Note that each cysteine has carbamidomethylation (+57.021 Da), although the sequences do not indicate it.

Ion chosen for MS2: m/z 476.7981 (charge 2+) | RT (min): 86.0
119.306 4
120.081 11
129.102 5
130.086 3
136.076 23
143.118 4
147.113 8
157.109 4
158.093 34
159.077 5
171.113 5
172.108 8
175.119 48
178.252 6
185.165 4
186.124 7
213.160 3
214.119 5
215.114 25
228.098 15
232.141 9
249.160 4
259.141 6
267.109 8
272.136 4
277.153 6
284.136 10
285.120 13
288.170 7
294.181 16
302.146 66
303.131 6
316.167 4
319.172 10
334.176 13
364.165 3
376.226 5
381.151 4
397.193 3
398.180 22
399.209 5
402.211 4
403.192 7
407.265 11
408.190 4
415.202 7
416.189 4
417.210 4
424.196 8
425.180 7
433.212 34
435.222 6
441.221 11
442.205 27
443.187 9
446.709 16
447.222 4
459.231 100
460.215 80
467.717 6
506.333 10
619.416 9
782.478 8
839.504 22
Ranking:
1. LGYLVIFK (prob. 99%)
Protein's organism: Moorella thermoacetica
Fragment assignments: imm. F 120.08, y1-H2O 129.10, y1-NH3 130.09, imm. Y 136.08, a2 143.12, y1 147.11, b2 171.11, y2-NH3 277.15, y2 294.18, b3-H2O 316.17, b3 334.18, y3 407.27, y4 506.33, y5 619.42, y6 782.48, y7 839.50

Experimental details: This sample is of Moorella thermoacetica ATCC 39073 origin. Sample conditions: strain: ATCC 39073. The proteins had been digested by trypsin. Spectra were recorded on Orbitrap Fusion Lumos using HCD fragmentation.